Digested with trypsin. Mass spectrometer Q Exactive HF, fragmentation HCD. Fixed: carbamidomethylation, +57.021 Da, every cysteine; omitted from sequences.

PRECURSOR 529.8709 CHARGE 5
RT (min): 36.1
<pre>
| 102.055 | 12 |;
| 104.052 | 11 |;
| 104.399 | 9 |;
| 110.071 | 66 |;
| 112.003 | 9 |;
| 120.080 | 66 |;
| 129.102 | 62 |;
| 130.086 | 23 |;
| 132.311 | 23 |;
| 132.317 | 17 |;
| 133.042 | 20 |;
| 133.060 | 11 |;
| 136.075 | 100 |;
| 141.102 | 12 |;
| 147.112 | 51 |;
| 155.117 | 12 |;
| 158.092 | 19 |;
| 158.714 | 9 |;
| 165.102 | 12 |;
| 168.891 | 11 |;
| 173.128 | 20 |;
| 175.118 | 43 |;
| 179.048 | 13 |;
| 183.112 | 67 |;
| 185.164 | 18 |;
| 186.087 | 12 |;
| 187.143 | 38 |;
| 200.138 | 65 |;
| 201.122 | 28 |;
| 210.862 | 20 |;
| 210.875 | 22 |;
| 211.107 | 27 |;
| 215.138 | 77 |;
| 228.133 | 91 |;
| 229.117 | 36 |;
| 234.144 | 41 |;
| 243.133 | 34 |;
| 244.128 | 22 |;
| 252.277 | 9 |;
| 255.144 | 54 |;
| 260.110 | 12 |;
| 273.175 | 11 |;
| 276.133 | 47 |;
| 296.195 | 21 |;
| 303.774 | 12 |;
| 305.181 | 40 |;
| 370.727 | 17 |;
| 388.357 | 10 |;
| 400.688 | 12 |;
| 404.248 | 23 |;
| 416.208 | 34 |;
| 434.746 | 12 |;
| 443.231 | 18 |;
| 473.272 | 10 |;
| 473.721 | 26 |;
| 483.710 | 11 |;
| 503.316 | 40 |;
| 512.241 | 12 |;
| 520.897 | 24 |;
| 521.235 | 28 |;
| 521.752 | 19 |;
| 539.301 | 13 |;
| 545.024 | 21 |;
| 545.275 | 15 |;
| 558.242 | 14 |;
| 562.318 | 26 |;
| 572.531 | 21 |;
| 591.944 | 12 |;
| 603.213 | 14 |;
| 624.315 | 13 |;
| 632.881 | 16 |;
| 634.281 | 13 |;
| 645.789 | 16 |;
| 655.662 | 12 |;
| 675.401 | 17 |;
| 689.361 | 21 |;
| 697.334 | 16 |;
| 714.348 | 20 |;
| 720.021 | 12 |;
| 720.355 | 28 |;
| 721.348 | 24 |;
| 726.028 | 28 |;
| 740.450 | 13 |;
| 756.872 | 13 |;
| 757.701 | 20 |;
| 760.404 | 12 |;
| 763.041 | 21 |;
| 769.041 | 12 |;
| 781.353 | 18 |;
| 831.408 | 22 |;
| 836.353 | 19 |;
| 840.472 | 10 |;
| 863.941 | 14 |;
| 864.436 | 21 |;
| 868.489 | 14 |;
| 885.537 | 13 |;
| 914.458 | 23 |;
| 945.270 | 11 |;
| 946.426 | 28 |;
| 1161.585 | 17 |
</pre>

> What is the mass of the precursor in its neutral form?
It is 2644.318 Da, since (m/z − 1.00728) × 5 gives that value.

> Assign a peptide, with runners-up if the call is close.
1) LNIEPNHTTLAGHSYEHDIVVASK (confidence 99%)

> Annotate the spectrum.
| m/z | ion |
|---|---|
| 136.075 | immonium Y |
| 228.133 | b2 |
| 110.071 | immonium H |
| 200.138 | a2 |
| 129.102 | y1-18 |
| 147.112 | y1 |
| 234.144 | y2 |
| 503.316 | y5 |
| 305.181 | y3 |
| 726.028 | y20^3 |
| 211.107 | b2-17 |
| 721.348 | y13^2 |
| 914.458 | y17^2 |
| 130.086 | y1-17 |
| 404.248 | y4 |
| 864.436 | y16^2 13C |
| 863.941 | y16^2 |
| 868.489 | y8 |
| 624.315 | y11^2 |
| 756.872 | y14^2 |
| 655.662 | y18^3 |
| 769.041 | y21^3 |
| 434.746 | y8^2 |
| 102.055 | immonium E |

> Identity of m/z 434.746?
Ion: y8^2. m/z: 434.746. Corresponds to the last 8 residues (HDIVVASK), charge 2+.

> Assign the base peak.
What appears at m/z 136.075 is immonium Y, namely the immonium ion of tyrosine.